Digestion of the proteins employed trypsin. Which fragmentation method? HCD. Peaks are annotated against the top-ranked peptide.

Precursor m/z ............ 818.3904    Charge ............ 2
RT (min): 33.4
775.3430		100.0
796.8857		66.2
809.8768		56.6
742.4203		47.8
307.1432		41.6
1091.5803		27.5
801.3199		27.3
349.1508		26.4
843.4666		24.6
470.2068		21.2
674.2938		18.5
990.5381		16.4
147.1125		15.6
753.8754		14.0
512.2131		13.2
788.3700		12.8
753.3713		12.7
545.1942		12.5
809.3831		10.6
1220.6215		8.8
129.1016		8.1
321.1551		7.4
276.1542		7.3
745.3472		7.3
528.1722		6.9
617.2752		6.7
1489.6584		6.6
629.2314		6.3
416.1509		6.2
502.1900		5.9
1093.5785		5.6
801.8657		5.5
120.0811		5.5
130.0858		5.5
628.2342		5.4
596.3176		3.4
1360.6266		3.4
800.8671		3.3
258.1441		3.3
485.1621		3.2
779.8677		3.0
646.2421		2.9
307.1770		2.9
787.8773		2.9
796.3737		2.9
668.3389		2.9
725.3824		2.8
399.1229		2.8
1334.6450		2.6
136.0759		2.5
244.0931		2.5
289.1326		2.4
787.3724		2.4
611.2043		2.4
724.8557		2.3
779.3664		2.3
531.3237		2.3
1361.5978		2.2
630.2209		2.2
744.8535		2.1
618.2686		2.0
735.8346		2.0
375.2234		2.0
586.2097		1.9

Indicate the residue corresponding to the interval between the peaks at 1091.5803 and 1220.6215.
With a residue mass of 129.0426, glutamate (E) matches the gap of 129.0412.

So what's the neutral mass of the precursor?
1634.766 Da, i.e. (m/z − 1.00728) × 2.

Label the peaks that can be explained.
{"147.1125": "y1", "276.1542": "y2", "375.2234": "y3", "531.3237": "y4", "742.4203": "y6", "843.4666": "y7", "990.5381": "y8", "1091.5803": "y9", "1220.6215": "y10", "724.8557": "y12^2", "753.3713": "y13^2", "416.1509": "b4", "545.1942": "b5", "646.2421": "b6", "1360.6266": "b12", "1489.6584": "b13", "129.1016": "y1-H2O", "130.0858": "y1-NH3", "258.1441": "y2-H2O", "725.3824": "y6-NH3", "744.8535": "y13-NH3^2", "399.1229": "b4-NH3", "528.1722": "b5-NH3", "628.2342": "b6-H2O", "809.3831": "precursor-H2O^2", "809.8768": "precursor-NH3^2", "244.0931": "int. NE", "596.3176": "int. PNRVE", "120.0811": "Imm-F", "753.8754": "y13^2 isotope"}

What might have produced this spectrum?
[Carbamyl]-SGNNETFTPNRVEK (prob. 0.99)

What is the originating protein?
Mis18-binding protein 1 (MIS18BP1, Q6P0N0), residues 142 to 155.

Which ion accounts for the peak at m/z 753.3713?
Peak at m/z 753.3713, assigned y13^2: the last 13 residues (GNNETFTPNRVEK), charge 2+.

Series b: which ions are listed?
b4, b5, b6, b12 and b13.